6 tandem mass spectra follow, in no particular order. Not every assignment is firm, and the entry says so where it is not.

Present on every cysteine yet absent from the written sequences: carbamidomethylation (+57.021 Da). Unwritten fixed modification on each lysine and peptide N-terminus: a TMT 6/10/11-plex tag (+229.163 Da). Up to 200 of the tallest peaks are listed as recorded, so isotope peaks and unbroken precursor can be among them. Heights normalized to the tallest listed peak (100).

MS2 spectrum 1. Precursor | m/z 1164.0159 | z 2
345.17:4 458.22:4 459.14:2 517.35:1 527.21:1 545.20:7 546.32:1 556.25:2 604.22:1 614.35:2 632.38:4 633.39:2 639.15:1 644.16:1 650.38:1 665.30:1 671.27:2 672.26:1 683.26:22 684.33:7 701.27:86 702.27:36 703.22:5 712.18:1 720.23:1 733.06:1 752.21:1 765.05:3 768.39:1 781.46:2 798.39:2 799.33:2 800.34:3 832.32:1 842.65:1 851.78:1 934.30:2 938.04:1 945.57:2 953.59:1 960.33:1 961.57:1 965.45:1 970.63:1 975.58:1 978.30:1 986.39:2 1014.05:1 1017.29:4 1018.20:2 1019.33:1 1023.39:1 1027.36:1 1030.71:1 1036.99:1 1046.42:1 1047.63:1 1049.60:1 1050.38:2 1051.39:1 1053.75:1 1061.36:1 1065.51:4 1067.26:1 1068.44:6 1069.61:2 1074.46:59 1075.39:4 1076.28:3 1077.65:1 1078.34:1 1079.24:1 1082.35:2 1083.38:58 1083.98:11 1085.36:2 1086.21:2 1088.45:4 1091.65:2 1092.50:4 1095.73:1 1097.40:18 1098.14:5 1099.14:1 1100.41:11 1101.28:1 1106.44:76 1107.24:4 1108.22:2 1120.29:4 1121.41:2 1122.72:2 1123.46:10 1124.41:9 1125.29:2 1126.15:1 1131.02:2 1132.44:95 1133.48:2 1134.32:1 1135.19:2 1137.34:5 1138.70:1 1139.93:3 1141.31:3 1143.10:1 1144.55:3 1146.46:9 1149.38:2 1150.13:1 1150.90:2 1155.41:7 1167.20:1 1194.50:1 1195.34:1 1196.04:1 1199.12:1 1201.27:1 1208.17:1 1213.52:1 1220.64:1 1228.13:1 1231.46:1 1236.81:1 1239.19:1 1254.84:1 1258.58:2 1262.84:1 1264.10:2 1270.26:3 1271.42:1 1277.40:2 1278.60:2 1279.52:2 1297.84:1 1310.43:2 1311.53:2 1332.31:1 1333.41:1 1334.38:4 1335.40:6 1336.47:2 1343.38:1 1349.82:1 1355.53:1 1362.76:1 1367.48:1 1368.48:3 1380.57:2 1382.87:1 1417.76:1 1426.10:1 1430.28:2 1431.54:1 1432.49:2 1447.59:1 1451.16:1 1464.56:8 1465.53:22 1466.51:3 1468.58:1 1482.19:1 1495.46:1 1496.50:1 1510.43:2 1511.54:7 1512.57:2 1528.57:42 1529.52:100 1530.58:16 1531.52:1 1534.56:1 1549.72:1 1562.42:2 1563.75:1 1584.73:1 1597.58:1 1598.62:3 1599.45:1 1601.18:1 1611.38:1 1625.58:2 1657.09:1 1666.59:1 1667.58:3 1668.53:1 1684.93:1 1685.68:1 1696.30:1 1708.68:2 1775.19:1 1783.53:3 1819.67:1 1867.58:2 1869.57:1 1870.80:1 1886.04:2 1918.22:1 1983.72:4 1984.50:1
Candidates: {"DLSSS[Phospho]PPGPYGQEM[Oxidation]YAFR": "95%"}
Explained peaks:
345.17 → b1
458.22 → b2
459.14 → b2 13C
545.20 → b3
546.32 → b3 13C
632.38 → b4
633.39 → b4 13C
701.27 → b5-H3PO4
702.27 → b5-H3PO4 13C
765.05 → y13++
799.33 → b5
1017.29 → y8
1018.20 → y8 13C
1310.43 → b10
1311.53 → b10 13C
1511.54 → y13-NH3
1512.57 → y13-NH3 13C
1528.57 → y13

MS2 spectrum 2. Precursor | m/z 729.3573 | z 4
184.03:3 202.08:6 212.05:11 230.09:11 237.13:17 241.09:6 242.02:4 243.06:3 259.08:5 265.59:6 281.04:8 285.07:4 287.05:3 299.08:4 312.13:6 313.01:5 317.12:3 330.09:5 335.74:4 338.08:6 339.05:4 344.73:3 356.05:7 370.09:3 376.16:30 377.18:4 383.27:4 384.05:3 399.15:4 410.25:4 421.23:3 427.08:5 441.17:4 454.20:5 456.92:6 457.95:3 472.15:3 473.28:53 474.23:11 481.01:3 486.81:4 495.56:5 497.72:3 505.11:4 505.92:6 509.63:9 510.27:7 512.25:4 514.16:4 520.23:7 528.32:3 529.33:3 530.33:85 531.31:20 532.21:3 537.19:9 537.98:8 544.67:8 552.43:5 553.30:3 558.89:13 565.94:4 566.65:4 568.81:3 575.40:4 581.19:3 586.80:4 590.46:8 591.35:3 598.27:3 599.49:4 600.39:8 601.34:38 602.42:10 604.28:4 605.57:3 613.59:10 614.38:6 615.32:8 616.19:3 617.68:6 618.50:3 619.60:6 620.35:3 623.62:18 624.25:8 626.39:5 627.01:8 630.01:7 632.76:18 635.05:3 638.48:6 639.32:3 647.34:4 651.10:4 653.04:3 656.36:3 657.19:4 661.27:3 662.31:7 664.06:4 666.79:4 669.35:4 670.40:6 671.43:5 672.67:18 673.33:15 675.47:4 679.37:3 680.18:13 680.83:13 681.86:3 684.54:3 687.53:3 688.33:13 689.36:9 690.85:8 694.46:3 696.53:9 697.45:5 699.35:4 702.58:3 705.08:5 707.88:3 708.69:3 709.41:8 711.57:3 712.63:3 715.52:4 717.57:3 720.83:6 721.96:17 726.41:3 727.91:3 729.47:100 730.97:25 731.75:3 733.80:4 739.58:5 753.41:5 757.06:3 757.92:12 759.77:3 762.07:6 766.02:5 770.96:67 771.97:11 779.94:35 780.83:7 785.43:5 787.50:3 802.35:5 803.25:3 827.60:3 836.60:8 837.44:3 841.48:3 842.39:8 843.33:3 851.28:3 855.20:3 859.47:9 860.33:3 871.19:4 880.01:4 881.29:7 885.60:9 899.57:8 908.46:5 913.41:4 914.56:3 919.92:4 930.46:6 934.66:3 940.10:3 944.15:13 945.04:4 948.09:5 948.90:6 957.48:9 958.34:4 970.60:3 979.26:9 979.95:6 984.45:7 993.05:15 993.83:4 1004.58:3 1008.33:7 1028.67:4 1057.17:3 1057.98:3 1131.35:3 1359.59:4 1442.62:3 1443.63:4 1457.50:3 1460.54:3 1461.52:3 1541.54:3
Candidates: {"SHTS[Phospho]EGAHLDITPNSGAAGNSAGPK": "35%", "S[Phospho]HTSEGAHLDITPNSGAAGNSAGPK": "25%", "SHT[Phospho]SEGAHLDITPNSGAAGNSAGPK": "25%", "SHTSEGAHLDIT[Phospho]PNSGAAGNSAGPK": "10%"}
Explained peaks (best match):
237.13 → y2++
317.12 → b1
376.16 → y1
454.20 → b2
473.28 → y2
474.23 → y2 13C
509.63 → b8-H3PO4++
530.33 → y3
531.31 → y3 13C
537.19 → b3-H2O
558.89 → b8++
601.34 → y4
602.42 → y4 13C
615.32 → b9++
624.25 → b4-H3PO4
672.67 → b10++ or b19-H3PO4+++
680.83 → b11-H3PO4++
688.33 → y5
770.96 → b12-H2O++
779.94 → b12++
802.35 → y6
803.25 → y6 13C
836.60 → b14-H3PO4++
842.39 → y7-NH3
851.28 → b5
859.47 → y7
860.33 → y7 13C
880.01 → b15-H3PO4++
885.60 → b14++
930.46 → y8
944.15 → b17-H3PO4++
957.48 → b16++
979.26 → b7
993.05 → b17++
1359.59 → b11-H3PO4

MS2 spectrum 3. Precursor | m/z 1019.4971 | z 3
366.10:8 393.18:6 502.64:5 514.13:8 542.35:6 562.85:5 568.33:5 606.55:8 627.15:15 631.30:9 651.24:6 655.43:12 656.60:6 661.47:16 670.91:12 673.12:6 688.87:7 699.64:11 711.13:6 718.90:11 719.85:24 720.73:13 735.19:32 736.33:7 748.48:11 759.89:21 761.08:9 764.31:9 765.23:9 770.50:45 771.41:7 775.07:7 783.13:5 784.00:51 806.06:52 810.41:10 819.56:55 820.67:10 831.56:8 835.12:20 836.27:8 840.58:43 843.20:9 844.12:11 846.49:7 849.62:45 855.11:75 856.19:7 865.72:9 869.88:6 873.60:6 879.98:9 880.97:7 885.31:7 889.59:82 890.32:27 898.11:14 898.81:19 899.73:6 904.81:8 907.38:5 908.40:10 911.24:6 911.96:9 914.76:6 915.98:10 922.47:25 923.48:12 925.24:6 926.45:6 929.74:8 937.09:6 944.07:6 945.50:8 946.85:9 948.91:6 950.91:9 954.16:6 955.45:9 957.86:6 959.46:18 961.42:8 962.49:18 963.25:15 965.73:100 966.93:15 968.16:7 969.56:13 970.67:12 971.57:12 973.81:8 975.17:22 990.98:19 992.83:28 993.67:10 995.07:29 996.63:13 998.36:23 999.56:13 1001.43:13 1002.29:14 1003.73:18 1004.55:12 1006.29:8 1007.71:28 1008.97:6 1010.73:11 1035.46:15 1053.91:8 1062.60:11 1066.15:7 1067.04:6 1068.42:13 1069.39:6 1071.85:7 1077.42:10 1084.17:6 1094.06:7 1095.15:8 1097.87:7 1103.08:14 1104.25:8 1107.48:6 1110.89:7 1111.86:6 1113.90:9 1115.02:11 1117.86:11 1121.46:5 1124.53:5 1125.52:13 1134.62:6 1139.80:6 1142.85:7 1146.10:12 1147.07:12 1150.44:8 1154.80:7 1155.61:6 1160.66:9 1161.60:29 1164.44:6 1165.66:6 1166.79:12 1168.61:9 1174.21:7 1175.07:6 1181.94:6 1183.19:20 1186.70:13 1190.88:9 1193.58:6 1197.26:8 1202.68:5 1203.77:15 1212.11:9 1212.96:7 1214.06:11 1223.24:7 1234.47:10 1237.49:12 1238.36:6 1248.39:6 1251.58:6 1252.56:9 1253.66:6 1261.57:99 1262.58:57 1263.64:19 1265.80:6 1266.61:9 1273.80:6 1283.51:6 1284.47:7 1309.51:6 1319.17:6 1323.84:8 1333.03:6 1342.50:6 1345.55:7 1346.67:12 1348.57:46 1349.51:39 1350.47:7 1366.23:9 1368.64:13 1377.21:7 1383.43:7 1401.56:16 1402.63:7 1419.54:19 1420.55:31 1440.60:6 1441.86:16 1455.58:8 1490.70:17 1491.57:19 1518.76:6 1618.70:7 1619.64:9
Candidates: {"RLS[Phospho]LESEGAGEGAAASPELSALEEAFR": "55%", "RLSLES[Phospho]EGAGEGAAASPELSALEEAFR": "45%"}
Explained peaks (best match):
393.18 → y3
542.35 → b8-H3PO4++
568.33 → b3-H3PO4
651.24 → y5
655.43 → b10++
670.91 → b11-H3PO4++
719.85 → b11++
735.19 → b13-H3PO4++
748.48 → b12++
764.31 → y6
770.50 → b14-H3PO4++
784.00 → b13++
806.06 → b15-H3PO4++
819.56 → b14++
849.62 → b16-H3PO4++
855.11 → b15++
889.59 → b16-H2O++
898.11 → b17-H3PO4++ or b16++
908.40 → b5
922.47 → y8
923.48 → y8 13C
946.85 → b17++
962.49 → b18-H3PO4++
1035.46 → y9
1062.60 → b20-H3PO4++
1124.53 → b7
1147.07 → b21++
1203.77 → b22++
1252.56 → b9
1253.66 → b9 13C
1261.57 → y11
1262.58 → y11 13C
1283.51 → b24-H3PO4++
1309.51 → b10
1319.17 → b25-H3PO4++
1348.57 → y12
1349.51 → y12 13C
1419.54 → y13
1420.55 → b11-H2O
1441.86 → b26++
1490.70 → y14
1491.57 → y14 13C
1618.70 → y16

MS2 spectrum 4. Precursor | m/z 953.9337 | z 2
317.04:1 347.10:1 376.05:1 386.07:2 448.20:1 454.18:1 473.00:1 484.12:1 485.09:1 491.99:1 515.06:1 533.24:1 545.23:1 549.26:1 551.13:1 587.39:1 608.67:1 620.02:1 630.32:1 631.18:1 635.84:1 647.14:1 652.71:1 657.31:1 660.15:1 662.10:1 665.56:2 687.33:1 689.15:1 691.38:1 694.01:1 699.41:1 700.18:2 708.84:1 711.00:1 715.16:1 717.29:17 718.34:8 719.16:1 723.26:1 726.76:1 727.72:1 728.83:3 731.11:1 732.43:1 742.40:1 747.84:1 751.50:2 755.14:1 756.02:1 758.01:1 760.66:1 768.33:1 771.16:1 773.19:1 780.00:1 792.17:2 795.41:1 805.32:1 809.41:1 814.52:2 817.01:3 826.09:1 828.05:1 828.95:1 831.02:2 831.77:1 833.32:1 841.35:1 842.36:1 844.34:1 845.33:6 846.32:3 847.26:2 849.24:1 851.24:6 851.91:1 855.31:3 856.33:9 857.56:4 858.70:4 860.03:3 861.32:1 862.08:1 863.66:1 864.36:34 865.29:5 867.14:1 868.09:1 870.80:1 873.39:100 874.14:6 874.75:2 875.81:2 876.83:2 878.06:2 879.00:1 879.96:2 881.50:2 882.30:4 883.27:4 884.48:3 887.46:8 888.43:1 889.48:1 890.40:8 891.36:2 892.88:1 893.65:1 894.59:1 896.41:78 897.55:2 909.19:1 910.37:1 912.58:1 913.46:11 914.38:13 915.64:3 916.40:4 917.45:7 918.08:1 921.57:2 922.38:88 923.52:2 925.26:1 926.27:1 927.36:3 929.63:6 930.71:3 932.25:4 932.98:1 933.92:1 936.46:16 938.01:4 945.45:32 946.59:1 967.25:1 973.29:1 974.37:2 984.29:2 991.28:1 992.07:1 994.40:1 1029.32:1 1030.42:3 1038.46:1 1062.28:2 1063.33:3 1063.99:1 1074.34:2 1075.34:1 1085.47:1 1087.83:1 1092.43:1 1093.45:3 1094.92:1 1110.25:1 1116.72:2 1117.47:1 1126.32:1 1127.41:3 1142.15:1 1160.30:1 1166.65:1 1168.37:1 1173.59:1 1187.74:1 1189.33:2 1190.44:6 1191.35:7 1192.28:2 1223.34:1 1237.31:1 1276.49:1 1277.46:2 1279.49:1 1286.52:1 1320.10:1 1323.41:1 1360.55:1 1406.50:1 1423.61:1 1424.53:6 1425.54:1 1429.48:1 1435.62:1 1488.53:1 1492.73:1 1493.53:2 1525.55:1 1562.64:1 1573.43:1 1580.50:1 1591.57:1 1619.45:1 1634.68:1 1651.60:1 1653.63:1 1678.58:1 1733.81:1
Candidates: none found

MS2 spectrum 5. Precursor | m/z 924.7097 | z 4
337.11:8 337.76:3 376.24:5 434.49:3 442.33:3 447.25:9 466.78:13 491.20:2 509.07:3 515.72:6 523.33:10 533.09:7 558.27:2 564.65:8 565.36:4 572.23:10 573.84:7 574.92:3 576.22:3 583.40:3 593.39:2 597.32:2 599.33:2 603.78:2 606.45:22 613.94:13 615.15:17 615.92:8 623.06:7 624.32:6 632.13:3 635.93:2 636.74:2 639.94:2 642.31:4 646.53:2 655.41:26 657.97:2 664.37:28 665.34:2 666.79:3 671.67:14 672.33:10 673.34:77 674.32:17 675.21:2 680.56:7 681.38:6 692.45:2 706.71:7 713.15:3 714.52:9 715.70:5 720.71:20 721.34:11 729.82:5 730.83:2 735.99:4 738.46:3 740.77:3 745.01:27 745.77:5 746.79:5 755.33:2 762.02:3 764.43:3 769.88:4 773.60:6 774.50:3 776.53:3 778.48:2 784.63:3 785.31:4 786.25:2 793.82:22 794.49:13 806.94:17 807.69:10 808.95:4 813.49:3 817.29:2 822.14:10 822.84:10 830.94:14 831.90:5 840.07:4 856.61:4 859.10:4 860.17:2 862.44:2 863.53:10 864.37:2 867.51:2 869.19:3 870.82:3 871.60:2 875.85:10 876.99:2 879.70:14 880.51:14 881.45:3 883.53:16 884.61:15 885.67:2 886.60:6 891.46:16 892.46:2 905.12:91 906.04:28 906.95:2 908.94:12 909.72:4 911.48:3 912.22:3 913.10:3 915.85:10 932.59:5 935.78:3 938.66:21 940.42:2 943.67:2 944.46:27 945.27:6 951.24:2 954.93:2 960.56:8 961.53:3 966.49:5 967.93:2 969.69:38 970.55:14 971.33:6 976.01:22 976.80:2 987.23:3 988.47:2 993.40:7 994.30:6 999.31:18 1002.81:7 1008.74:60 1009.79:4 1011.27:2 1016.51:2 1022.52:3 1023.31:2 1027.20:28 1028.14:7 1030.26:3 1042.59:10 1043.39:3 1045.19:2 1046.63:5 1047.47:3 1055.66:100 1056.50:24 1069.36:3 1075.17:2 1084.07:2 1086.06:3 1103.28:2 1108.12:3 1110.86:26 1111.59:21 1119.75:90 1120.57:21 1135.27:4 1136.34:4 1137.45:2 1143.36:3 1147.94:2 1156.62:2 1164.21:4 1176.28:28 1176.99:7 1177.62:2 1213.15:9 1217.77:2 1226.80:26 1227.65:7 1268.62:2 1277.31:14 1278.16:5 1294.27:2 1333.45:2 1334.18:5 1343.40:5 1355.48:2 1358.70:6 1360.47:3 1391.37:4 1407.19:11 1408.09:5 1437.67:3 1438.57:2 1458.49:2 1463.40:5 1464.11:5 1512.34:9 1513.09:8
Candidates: {"SFS[Phospho]M[Oxidation]HDLTTIQGDEPVGQRPYQPLPEAK": "55%", "S[Phospho]FSM[Oxidation]HDLTTIQGDEPVGQRPYQPLPEAK": "45%"}
Explained peaks (best match):
376.24 → y1
447.25 → y2
466.78 → b6-H3PO4++
523.33 → b7-H3PO4++
572.23 → b7++
655.41 → y4-H2O
673.34 → y4
674.32 → y4 13C
714.52 → y10++
745.01 → b11-H3PO4++
793.82 → b11++
806.94 → y12++
830.94 → b13-H3PO4++
883.53 → y6
905.12 → y14++
969.69 → y15++
1008.74 → b24+++
1027.20 → y16++
1042.59 → b16++
1055.66 → y17++
1086.06 → b18-H3PO4++
1119.75 → y18++
1164.21 → b19-H3PO4++
1176.28 → y19++
1213.15 → b19++
1226.80 → y20++
1277.31 → y21++
1463.40 → b24-H3PO4++
1512.34 → b24++

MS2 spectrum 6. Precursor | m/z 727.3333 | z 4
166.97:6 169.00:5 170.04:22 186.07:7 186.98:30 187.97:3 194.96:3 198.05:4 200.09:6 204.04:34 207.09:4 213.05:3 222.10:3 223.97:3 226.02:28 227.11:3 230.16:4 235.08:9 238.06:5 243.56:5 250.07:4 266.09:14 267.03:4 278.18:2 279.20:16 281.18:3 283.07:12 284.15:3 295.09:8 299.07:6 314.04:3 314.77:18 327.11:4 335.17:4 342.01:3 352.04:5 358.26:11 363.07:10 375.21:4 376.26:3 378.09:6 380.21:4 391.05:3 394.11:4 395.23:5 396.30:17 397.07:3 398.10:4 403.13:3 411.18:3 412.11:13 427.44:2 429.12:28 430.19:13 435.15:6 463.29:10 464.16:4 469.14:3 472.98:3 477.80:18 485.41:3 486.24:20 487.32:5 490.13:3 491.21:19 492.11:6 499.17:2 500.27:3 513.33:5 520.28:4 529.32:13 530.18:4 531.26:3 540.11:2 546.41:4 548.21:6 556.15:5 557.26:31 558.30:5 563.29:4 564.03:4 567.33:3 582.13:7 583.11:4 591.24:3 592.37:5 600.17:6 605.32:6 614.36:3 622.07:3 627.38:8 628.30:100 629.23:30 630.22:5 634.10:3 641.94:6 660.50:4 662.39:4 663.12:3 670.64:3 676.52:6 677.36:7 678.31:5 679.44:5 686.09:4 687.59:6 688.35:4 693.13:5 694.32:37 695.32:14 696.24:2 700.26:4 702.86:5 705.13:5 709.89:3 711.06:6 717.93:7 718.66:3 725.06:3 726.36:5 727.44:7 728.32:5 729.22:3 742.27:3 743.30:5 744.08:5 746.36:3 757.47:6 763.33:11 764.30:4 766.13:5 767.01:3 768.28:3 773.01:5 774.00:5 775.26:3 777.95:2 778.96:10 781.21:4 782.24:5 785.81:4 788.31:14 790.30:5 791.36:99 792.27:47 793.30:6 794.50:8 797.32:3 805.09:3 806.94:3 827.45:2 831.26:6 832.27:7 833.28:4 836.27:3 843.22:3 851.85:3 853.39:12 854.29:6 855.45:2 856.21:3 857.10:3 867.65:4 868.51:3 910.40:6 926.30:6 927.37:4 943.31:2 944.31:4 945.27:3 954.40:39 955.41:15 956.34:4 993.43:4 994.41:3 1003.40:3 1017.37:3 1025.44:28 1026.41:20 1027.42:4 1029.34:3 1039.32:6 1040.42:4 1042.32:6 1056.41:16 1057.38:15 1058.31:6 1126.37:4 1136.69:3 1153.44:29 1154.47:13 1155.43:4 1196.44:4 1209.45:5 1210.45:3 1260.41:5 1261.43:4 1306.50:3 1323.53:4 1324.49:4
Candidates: {"QQAAYYAQTS[Phospho]PQGM[Oxidation]PQHPPAPQGQ": "90%", "QQAAYYAQT[Phospho]SPQGM[Oxidation]PQHPPAPQGQ": "5%"}
Explained peaks (best match):
186.98 → y2-NH3
204.04 → y2
279.20 → b3++
358.26 → b1
396.30 → b5++
412.11 → y4-NH3
429.12 → y4
477.80 → b6++
486.24 → b2
487.32 → b2 13C
500.27 → y5
529.32 → a3
557.26 → b3
558.30 → b3 13C
628.30 → b4
629.23 → b4 13C
694.32 → y7
695.32 → y7 13C
763.33 → a5
791.36 → b5
792.27 → b5 13C
954.40 → b6
955.41 → b6 13C
1025.44 → b7
1026.41 → b7 13C
1056.41 → y10
1153.44 → b8
1154.47 → b8 13C

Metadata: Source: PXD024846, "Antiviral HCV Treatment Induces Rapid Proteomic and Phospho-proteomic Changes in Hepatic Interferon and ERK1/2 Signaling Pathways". The sample was taken from Homo sapiens. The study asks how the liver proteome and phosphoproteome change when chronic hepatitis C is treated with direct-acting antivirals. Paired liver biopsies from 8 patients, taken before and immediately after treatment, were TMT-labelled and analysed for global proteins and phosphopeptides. The measurements were made on Orbitrap Fusion. Low-resolution MS/MS; allow 0.5 m/z on fragment masses.